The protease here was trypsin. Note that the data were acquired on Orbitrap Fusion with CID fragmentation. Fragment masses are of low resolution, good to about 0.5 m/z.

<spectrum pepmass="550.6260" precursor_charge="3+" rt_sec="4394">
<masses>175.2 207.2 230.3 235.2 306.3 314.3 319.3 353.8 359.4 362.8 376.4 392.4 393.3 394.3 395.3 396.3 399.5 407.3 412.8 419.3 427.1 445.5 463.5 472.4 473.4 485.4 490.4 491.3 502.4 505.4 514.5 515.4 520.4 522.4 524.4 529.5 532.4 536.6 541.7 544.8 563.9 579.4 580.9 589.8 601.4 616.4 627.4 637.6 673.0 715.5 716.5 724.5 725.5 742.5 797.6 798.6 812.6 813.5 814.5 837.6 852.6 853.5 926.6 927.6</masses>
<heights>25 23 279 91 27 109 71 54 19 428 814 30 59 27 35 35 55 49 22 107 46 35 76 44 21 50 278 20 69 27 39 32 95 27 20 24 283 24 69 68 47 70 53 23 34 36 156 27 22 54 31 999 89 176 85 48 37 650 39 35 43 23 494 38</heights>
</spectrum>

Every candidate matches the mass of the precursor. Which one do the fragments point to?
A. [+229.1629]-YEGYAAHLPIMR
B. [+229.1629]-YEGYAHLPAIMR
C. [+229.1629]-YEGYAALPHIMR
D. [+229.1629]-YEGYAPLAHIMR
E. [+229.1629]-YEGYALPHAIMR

E, i.e. [+229.1629]-YEGYALPHAIMR. Tally of matched b and y ions: 12 for A, 15 for B, 12 for C, 14 for D and 19 for E.

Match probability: 99%
Ions assigned: y1 = 175.2; y2 = 306.3; y3 = 419.3; y4 = 490.4; y5 = 627.4; y5²⁺ = 314.3; y6 = 724.5; y6²⁺ = 362.8; y7 = 837.6; y9²⁺ = 536.6; b1 = 393.3; b2 = 522.4; b3 = 579.4; b4 = 742.5; b5 = 813.5; b6 = 926.6; b8²⁺ = 580.9; b9²⁺ = 616.4; b10²⁺ = 673.0; y4 isotope = 491.3; y6 isotope = 725.5; b5 isotope = 814.5; b6 isotope = 927.6